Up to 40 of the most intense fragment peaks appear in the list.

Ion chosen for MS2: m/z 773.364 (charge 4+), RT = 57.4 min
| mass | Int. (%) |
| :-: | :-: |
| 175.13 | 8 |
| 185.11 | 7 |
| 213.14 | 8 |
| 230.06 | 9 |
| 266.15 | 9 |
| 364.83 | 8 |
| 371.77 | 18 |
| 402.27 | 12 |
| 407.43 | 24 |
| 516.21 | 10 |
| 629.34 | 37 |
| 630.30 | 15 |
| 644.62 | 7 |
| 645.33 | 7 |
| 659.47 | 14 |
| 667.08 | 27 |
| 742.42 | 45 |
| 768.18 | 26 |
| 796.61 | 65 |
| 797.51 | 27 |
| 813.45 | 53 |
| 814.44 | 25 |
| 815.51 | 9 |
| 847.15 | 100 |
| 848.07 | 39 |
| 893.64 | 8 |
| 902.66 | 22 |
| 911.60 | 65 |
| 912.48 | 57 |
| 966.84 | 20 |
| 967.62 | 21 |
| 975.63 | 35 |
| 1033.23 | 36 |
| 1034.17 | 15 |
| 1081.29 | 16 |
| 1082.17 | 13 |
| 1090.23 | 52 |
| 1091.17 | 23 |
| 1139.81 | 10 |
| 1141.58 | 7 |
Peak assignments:
175.13 y_1 +R
402.27 y_3 +AR
364.83 y_6^2 +PND
667.08 y_11^2
768.18 y_13^2 +SD
796.61 y_14^2 +G
847.15 y_15^2 +T
911.60 y_16^2 +E
975.63 y_17^2 +Q
1033.23 y_18^2 +D
1090.23 y_19^2 +N
1139.81 y_20^2 +V
266.15 b_2 +HQ
516.21 b_4 +SY
629.34 b_5 +I
742.42 b_6 +L
371.77 b_6^2
813.45 b_7 +A
407.43 b_7^2
1141.58 b_10 +VND
902.66 y_16-H2O^2
630.30 b_5 iso1
814.44 b_7 iso1
Rank 1: HQSYILAVNDQETGSDTTCWLPNDARR [secure]
Mods: none
Chemical formula: C130H200N40O46S
Theoretical neutral mass: 3089.4261 Da
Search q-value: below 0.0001
Taxon: Mus musculus
Neutral mass: 3089.427 Da
Order not fixed by the main ion series: H1-Q2, S3-Y4, S15-D16, T17-L21, P22-D24, A25-R26

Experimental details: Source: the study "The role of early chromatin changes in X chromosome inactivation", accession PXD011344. This sample is of Mus musculus origin. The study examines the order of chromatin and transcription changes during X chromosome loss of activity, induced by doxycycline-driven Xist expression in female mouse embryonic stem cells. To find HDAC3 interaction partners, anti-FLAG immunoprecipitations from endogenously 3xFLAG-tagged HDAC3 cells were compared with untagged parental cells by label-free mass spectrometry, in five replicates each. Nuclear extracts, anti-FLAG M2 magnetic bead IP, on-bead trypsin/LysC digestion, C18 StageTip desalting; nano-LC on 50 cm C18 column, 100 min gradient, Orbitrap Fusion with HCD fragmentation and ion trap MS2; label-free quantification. Sample conditions: strain: TX1072 female embryonic stem cell line or derived clone; material: embryonic stem cell nuclear extract; extract: anti-FLAG immunoprecipitation, on-bead digest. The digest was prepared with trypsin. Instrument: Orbitrap Fusion; fragmentation: HCD. Fragment tolerance: 0.5 m/z.